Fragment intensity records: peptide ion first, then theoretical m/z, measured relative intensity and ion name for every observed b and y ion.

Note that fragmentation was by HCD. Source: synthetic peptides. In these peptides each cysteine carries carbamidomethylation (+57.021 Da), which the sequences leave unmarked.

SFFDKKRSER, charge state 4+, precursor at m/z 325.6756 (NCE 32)
402.2459 -- 100 <y6^2>
459.7594 -- 83 <y7^2>
533.2936 -- 59 <y8^2>
175.1190 -- 50 <y1>
338.1985 -- 48 <y5^2>
391.1936 -- 18 <y3>
235.1077 -- 9 <b2>
274.1510 -- 7 <y4^2>
355.8648 -- 7 <y8^3>
304.1616 -- 4 <y2>
455.2507 -- 4 <b7^2>
547.2947 -- 2 <y4>

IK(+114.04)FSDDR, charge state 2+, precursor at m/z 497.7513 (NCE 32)
639.2733 -- 100 <y5>
290.1459 -- 33 <y2>
881.4112 -- 31 <y6>
492.2049 -- 18 <y4>
441.2092 -- 16 <y6^2>
175.1190 -- 13 <y1>
356.2292 -- 6 <b2>
405.1729 -- 3 <y3>
503.2976 -- 3 <b3>
705.3566 -- 2 <b5>

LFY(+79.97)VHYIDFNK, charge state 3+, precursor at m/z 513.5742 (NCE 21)
713.3156 -- 100 <y10^2>
639.7814 -- 92 <y9^2>
261.1557 -- 11 <y2>
370.6620 -- 9 <b5^2>
566.2491 -- 9 <b8^2>
452.1937 -- 8 <b6^2>
799.3985 -- 8 <y6>
408.2242 -- 7 <y3>
523.2511 -- 7 <y4>
636.3351 -- 7 <y5>
518.2665 -- 6 <y8^2>
740.3167 -- 6 <b5>
147.1128 -- 3 <y1>
400.2029 -- 3 <y6^2>
508.7357 -- 3 <b7^2>
468.7323 -- 2 <y7^2>
504.1894 -- 2 <b3>
696.8049 -- 2 <b10^2>
903.3801 -- 2 <b6>

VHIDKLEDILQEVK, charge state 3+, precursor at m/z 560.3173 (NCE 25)
721.9087 -- 100 <y12^2>
237.1346 -- 50 <b2>
246.1812 -- 22 <y2>
616.3665 -- 19 <y5>
717.3854 -- 18 <b12^2>
665.3666 -- 16 <y11^2>
475.7507 -- 13 <b8^2>
532.2928 -- 13 <b9^2>
844.4775 -- 12 <y7>
729.4505 -- 10 <y6>
147.1128 -- 9 <y1>
350.2187 -- 8 <b3>
503.2824 -- 8 <y4>
973.5201 -- 8 <y8>
418.2372 -- 7 <b7^2>
607.8531 -- 6 <y10^2>
652.8641 -- 6 <b11^2>
790.4381 -- 6 <y13^2>
588.8348 -- 5 <b10^2>
353.7159 -- 3 <b6^2>
375.2238 -- 3 <y3>
593.3406 -- 3 <b5>
766.9196 -- 3 <b13^2>
1086.6041 -- 3 <y9>
465.2456 -- 2 <b4>
706.4246 -- 2 <b6>
950.4942 -- 2 <b8>
1063.5782 -- 2 <b9>
308.6869 -- 1 <y5^2>
487.2637 -- 1 <y8^2>
543.8057 -- 1 <y9^2>
835.4672 -- 1 <b7>
1176.6624 -- 1 <b10>

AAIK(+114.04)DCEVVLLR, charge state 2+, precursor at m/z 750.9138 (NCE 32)
1003.5241 -- 100 <y8>
888.4971 -- 43 <y7>
1245.6620 -- 40 <y9>
623.3347 -- 28 <y9^2>
401.2871 -- 21 <y3>
679.8766 -- 19 <y10^2>
500.3555 -- 18 <y4>
175.1190 -- 17 <y1>
599.4239 -- 12 <y5>
288.2030 -- 11 <y2>
728.4665 -- 9 <y6>
1358.7461 -- 6 <y10>
498.3035 -- 5 <b4>
143.0815 -- 3 <b2>
256.1656 -- 3 <b3>
613.3304 -- 3 <b5>
1100.5405 -- 3 <b9>
1001.4720 -- 2 <b8>